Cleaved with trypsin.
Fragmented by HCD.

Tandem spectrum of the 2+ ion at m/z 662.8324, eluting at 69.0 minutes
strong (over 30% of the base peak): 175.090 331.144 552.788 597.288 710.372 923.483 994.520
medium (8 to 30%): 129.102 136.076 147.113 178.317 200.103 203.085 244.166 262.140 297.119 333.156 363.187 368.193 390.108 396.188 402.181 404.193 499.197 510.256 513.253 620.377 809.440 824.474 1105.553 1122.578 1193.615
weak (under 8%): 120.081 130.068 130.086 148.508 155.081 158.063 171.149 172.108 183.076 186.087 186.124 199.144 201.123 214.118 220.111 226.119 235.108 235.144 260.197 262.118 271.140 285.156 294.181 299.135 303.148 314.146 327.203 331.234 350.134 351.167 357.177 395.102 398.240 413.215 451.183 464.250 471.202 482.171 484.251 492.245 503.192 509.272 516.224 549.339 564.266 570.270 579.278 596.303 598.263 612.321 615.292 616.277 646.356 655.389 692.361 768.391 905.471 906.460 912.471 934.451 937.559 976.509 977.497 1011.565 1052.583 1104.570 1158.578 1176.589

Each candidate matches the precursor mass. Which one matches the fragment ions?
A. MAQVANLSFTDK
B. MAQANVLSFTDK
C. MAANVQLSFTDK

B: MAQANVLSFTDK. b and y ions that find a matching peak: 12 for A, 16 for B and 10 for C.

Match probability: 0.99
Marked peaks:
immonium F: 120.08
y(1)-H2O: 129.10
y(1)-NH3: 130.09
y(1): 147.11
internal AQ-CO: 172.11
a(2): 175.09
internal AN: 186.09
internal NV-CO: 186.12
internal AQ: 200.10
internal LS: 201.12
b(2): 203.09
internal NV: 214.12
internal SF: 235.11
y(2): 262.14
internal AQA: 271.14
internal ANV: 285.16
a(3): 303.15
internal QAN: 314.15
internal NVL: 327.20
b(3): 331.14
y(3): 363.19
internal ANVL: 398.24
b(4): 402.18
internal QANV: 413.22
internal SFTD: 451.18
y(4)-H2O: 492.25
b(5)-NH3: 499.20
y(4): 510.26
b(5): 516.22
y(10)-H2O++: 552.79
y(5)-H2O: 579.28
y(5): 597.29
b(6)-NH3: 598.26
b(6): 615.29
y(6)-H2O: 692.36
y(6): 710.37
y(7): 809.44
y(8)-H2O: 905.47
y(8)-NH3: 906.46
y(8): 923.48
y(9)-H2O: 976.51
y(9)-NH3: 977.50
y(9): 994.52
y(10)-H2O: 1104.57
y(10)-NH3: 1105.55
y(10): 1122.58
y(11)-NH3: 1176.59
y(11): 1193.62